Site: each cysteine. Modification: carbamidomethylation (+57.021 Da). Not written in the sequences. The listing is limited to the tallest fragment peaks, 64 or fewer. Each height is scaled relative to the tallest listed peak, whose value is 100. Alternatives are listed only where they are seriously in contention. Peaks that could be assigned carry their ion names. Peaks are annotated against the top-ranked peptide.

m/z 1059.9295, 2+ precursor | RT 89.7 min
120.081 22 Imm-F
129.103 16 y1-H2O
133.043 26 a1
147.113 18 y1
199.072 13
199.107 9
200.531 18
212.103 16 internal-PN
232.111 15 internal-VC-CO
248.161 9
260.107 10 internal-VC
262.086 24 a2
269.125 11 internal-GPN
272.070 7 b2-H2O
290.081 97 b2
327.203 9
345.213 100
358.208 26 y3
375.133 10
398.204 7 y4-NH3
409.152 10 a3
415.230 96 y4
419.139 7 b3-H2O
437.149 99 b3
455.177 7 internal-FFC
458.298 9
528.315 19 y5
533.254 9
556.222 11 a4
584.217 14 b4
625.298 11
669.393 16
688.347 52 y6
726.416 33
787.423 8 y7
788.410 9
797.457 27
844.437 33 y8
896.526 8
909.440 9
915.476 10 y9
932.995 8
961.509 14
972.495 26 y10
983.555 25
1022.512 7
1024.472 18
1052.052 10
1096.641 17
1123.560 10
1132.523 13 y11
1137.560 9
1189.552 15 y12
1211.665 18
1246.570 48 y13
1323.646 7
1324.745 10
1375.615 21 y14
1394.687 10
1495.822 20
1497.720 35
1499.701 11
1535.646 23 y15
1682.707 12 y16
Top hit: CEFFCEGGCGAGVCIGPNK, near certain, 99%
Mods: only the fixed ones; Cleavages seen: 16 of 18; Precursor neutral mass: 2117.844 Da; Order taken from the database: C1-E2, P17-N18

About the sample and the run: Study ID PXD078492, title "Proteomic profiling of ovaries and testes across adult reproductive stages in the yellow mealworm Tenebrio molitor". Source organism: Tenebrio molitor. Experimental condition: material: ovary; time: 1 days post-eclosion. The sample was digested using trypsin. Spectra were acquired by HCD fragmentation; the instrument was Q Exactive HF.